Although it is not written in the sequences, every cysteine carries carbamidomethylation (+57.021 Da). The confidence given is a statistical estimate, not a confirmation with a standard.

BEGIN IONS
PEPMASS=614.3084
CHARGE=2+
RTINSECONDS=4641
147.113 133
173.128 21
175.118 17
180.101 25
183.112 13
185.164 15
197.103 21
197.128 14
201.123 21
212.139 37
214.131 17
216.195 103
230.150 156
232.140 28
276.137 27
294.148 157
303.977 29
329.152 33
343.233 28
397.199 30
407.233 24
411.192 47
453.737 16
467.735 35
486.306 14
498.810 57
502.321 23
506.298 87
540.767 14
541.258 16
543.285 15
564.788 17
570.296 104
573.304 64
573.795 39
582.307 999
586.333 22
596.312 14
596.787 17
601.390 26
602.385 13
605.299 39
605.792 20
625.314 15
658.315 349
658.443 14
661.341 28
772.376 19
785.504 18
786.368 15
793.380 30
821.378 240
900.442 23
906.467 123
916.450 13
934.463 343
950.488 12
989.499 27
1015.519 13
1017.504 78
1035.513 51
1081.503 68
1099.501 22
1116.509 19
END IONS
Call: GRDLTDYLM[Oxidation]K - confident
Formula: C52H86N14O18S; Precursor mass error: +4.7 ppm; Bond coverage: 8 of 9; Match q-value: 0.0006; Order not shown by the fragments: G1-R2
Fragment matches:
- 582.307: precursor-CH4SO²⁺
- 658.315: b6
- 934.463: b8
- 821.378: b7
- 294.148: y2
- 230.150: y2-CH4SO
- 147.113: y1
- 906.467: a8
- 570.296: y4
- 506.298: y4-CH4SO
- 1017.504: b9-CH4SO
- 1081.503: b9
- 411.192: b7²⁺
- 605.299: precursor-H2O²⁺
- 467.735: b8²⁺
- 329.152: b3
- 793.380: a7
- 343.233: y3-CH4SO
- 276.137: y2-H2O
- 407.233: y3
- 197.103: b2-NH3
- 605.792: precursor-NH3²⁺
- 214.131: b2
- 541.258: b9²⁺
- 786.368: y6
- 543.285: b5
- 916.450: b8-H2O
- 950.488: y8-CH4SO

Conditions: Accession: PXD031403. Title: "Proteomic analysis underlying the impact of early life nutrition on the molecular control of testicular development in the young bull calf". Taxon: Bos taurus. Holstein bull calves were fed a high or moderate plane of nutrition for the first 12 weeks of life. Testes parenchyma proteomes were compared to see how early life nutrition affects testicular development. Recorded for this sample: material: testes parenchyma. Cleaved with trypsin. Instrument and fragmentation method: Q Exactive, HCD.